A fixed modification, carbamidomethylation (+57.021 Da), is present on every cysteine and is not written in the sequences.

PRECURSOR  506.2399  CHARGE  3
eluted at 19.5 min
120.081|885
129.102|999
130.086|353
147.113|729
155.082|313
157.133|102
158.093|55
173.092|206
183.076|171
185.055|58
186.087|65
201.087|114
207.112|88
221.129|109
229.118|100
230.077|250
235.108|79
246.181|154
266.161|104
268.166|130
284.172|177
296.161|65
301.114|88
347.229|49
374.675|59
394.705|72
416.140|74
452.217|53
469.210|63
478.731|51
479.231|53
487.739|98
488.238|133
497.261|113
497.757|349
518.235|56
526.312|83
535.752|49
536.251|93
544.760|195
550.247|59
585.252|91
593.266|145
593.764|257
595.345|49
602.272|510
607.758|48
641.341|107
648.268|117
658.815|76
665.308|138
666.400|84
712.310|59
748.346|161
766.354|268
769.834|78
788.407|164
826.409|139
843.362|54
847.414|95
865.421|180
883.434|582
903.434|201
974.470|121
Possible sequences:
#1 EAIDNADFDNKHK, almost certain, 99%
Intensity explained: 63%
Bond coverage: 10 of 12
Protein: Sushi domain-containing protein (A0A8C4NNZ1)
Residues: 504-516
Protein's organism: Dicentrarchus labrax
Measured neutral mass: 1515.698 Da
Stretches of unproven order: E1-A2, N10-K11
Peak labels:
mz,ion
147.113,y(1)
284.172,y(2)
526.312,y(4)
641.341,y(5)
788.407,y(6)
394.705,y(6)(2+)
903.434,y(7)
452.217,y(7)(2+)
974.470,y(8)
487.739,y(8)(2+)
544.760,y(9)(2+)
602.272,y(10)(2+)
658.815,y(11)(2+)
201.087,b(2)
129.102,y(1)-H2O
130.086,y(1)-NH3
266.161,y(2)-H2O
478.731,y(8)-H2O(2+)
479.231,y(8)-NH3(2+)
535.752,y(9)-H2O(2+)
536.251,y(9)-NH3(2+)
593.266,y(10)-H2O(2+)
593.764,y(10)-NH3(2+)
183.076,b(2)-H2O
296.161,b(3)-H2O
173.092,a(2)
158.093,int. NA-CO
186.087,int. NA
229.118,int. ID
230.077,int. DN
301.114,int. DNA
416.140,int. DNAD
120.081,F immonium
Further peaks fit a co-eluting peptide: KGCATFTVK (2+, m/z 506.27): y(2) 246.181, y(3) 347.229, y(5) 595.345, b(6) 665.308, b(7) 766.354, y(7) 826.409, b(8) 865.421, y(8) 883.434

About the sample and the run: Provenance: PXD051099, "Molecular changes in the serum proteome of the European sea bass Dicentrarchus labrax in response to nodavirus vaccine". Biological source: Dicentrarchus labrax. Sample conditions: material: blood serum. Digestion: trypsin. Instrument for these spectra: Orbitrap Exploris 480.